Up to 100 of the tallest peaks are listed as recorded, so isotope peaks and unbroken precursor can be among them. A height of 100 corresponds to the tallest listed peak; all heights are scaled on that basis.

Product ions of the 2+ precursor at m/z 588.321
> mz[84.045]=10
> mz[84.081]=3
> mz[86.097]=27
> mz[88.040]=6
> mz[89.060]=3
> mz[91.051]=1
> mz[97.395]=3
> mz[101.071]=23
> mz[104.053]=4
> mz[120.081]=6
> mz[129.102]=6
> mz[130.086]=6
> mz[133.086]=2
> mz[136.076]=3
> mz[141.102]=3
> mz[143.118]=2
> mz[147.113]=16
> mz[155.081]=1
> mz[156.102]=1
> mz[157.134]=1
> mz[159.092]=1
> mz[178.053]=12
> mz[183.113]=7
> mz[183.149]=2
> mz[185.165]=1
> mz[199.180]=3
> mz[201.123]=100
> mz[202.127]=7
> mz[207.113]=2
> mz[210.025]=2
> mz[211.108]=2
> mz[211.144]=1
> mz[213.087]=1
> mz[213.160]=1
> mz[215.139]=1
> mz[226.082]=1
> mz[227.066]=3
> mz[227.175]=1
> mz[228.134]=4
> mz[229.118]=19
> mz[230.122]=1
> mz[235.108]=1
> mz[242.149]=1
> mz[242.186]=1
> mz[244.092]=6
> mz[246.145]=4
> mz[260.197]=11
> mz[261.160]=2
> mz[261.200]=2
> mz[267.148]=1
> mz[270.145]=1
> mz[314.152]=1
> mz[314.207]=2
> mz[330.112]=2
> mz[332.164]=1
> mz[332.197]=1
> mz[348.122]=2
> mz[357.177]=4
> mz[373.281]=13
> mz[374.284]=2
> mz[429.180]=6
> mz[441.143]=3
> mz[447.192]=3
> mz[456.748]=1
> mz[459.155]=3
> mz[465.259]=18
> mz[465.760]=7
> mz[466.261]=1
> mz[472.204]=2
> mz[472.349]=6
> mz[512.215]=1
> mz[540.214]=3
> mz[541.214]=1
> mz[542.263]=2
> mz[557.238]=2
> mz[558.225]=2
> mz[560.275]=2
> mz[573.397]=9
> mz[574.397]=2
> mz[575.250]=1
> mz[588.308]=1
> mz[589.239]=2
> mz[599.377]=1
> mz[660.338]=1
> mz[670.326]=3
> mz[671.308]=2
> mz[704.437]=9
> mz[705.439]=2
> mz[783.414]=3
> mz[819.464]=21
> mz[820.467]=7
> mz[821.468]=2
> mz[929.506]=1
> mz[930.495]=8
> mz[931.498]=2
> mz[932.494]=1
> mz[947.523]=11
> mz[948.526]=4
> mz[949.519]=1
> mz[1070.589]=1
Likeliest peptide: DLQDMTVLLK
Probability: 99%
Also possible: none
Modifications: none
Elemental formula: C51H90N12O17S
Share of listed intensity explained: 78%
Bond coverage: 8 of 9
Source protein: Aconitate hydratase, mitochondrial (PLOB_00005574, A0ABN8QEL7)
Position in protein: 579-588
Taxon: Porites lobata
Precursor neutral mass: 1174.627 Da
Fragment assignments: 147.113 is y1, 260.197 is y2, 373.281 is y3, 472.349 is y4, 573.397 is y5, 704.437 is y6, 819.464 is y7, 947.523 is y8, 229.118 is b2, 357.177 is b3, 472.204 is b4, 129.102 is y1-H2O, 130.086 is y1-NH3, 242.186 is y2-H2O, 929.506 is y8-H2O, 930.495 is y8-NH3, 465.259 is y8-H2O^2, 211.108 is b2-H2O, 88.040 is a1, 201.123 is a2, 185.165 is internal-VL-CO, 199.180 is internal-LL-CO, 213.160 is internal-VL, 227.175 is internal-LL, 242.149 is internal-LQ, 244.092 is internal-QD, 314.152 is internal-MTV-H2O, 314.207 is internal-TVL, 330.112 is internal-DMT-H2O, 332.164 is internal-MTV, 348.122 is internal-DMT, 447.192 is internal-DMTV, 84.045 is immonium Q-NH3, 84.081 is immonium K-NH3, 86.097 is immonium L/I, 101.071 is immonium Q, 104.053 is immonium M, 202.127 is a2 13C, 230.122 is b2 13C, 261.200 is y2 13C, 374.284 is y3 13C, 465.760 is y8-H2O^2 13C, 466.261 is y8-H2O^2 13C2, 574.397 is y5 13C, 705.439 is y6 13C, 820.467 is y7 13C, 821.468 is y7 13C2, 931.498 is y8-NH3 13C, 932.494 is y8-NH3 13C2, 948.526 is y8 13C

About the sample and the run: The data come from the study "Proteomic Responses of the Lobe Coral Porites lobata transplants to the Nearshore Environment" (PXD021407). Species of origin: Porites lobata. Coral host S9 fraction in 6 M urea, centrifuged to remove zooxanthellae; reduced, alkylated, trypsin-digested; nanoLC C18 (5-35% acetonitrile, 90 min) on Q Exactive, top-20 DDA, triplicate injections, QC every 5th injection. Digestion enzyme: trypsin. Measured on Q Exactive (HCD).